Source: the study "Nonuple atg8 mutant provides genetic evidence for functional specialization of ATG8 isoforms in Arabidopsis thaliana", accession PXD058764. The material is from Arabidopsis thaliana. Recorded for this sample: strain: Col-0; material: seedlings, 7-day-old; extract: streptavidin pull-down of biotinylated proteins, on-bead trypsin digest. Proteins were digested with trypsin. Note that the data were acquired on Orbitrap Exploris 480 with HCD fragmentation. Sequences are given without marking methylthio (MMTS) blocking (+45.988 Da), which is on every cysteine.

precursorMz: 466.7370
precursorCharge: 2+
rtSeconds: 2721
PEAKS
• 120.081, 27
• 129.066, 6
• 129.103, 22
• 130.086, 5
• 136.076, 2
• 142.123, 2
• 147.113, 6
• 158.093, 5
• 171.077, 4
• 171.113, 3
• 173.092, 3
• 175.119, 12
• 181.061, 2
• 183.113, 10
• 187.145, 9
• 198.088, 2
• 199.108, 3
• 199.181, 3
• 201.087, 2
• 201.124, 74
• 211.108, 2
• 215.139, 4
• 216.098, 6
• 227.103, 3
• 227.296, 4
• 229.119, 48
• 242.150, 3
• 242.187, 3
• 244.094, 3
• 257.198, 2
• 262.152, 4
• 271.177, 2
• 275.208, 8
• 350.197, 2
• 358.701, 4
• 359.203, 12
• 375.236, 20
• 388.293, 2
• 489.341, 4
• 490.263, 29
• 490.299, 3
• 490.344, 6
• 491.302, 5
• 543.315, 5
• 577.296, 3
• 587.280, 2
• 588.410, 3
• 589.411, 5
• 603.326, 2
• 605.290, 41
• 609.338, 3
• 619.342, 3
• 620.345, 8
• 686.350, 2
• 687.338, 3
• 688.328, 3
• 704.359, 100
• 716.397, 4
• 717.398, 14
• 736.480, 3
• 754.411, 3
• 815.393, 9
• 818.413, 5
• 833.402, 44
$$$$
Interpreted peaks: y1 = 175.119 | y3 = 375.236 | y4 = 490.263 | y5 = 605.290 | y6 = 704.359 | y7 = 833.402 | b2 = 229.119 | y1-NH3 = 158.093 | y2-NH3 = 271.177 | y5-H2O = 587.280 | y6-H2O = 686.350 | y6-NH3 = 687.338 | y7-H2O = 815.393 | b2-H2O = 211.108 | a2 = 201.124
Peptide candidates:
1) VEVDDSLR | very strong
Explained intensity: 61%
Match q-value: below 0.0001
Order not shown by the fragments: S6-L7